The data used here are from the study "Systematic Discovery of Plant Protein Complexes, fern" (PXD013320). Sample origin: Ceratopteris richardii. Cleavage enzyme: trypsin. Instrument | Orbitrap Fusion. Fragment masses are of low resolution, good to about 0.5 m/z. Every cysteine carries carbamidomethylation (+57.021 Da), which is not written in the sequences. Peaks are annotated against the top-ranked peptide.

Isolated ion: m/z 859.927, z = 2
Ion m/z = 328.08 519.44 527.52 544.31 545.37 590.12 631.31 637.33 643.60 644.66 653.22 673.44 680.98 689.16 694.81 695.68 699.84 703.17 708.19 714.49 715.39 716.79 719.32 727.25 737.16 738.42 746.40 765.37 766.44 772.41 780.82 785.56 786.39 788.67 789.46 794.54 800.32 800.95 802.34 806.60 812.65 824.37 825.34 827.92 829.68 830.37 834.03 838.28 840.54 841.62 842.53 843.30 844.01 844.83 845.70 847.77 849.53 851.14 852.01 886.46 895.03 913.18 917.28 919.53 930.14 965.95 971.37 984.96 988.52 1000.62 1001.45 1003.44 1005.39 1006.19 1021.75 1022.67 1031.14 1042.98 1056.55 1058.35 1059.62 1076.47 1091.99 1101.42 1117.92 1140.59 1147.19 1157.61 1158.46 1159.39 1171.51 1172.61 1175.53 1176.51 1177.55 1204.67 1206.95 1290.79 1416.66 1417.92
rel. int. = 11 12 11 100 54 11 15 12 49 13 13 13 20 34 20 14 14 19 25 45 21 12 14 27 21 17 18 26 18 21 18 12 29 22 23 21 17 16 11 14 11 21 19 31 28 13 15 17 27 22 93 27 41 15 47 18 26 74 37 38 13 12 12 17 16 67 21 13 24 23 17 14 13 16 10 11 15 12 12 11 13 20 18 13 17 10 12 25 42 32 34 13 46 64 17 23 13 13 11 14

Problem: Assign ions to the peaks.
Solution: y5 544.31, y6 +V 643.60, y7 +A 714.49, y8 +A 785.56, y9 +T 886.46, y10 +N 1000.62, y12 +GN 1171.51, b7 719.32, b10 +NTA 1005.39, b11 +A 1076.47, b12 +V 1175.53, b15 +GAL 1416.66, b9-NH3 917.28, b11-H2O 1058.35, prec-H2O++ 851.14, y6 isotope 644.66, y7 isotope 715.39, y10 isotope 1001.45, y12 isotope 1172.61

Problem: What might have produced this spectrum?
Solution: AAFEEGNNTAAVGALQR (very strong)

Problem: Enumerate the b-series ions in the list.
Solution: b7, b10, b11, b12 and b15.

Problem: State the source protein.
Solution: Co-chaperone HscB C-terminal oligomerisation domain-containing protein (KP509_04G014400, A0A8T2UY64), residues 300 to 316.

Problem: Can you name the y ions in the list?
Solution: y5, y6, y7, y8, y9, y10 and y12.

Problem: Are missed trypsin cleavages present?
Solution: No.